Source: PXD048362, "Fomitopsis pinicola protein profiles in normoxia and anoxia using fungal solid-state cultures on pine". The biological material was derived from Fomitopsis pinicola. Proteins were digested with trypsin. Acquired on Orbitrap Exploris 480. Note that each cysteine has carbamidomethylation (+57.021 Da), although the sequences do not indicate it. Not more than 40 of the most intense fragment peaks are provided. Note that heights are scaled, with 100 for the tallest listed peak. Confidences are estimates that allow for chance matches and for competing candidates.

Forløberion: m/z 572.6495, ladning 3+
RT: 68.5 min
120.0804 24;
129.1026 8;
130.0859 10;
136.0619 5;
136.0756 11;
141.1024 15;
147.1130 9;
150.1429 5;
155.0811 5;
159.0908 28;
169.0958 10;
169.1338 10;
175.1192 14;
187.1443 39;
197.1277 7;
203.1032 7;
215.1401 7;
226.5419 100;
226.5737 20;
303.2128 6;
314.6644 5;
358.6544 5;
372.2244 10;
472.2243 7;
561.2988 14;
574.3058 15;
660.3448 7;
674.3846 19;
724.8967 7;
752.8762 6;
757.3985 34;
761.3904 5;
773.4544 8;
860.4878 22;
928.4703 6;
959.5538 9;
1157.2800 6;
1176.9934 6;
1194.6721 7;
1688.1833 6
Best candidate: APVGPTSFVSVLEEKR
Probability correct: 99%
Mods: none
Formula: C77H126N20O24
Theoretical neutral mass: 1714.9254 Da
Error: +0.7 ppm
Matched intensity: 33%
Residues the ladder does not order: A1-P2, G4-F8
Labelled peaks:
* 175.1192 = y1
* 303.2128 = y2
* 561.2988 = y4
* 674.3846 = y5
* 773.4544 = y6
* 860.4878 = y7
* 959.5538 = y8
* 724.8967 = y13 2+
* 169.0958 = b2
* 757.3985 = b8
* 141.1024 = a2
* 120.0804 = imm. F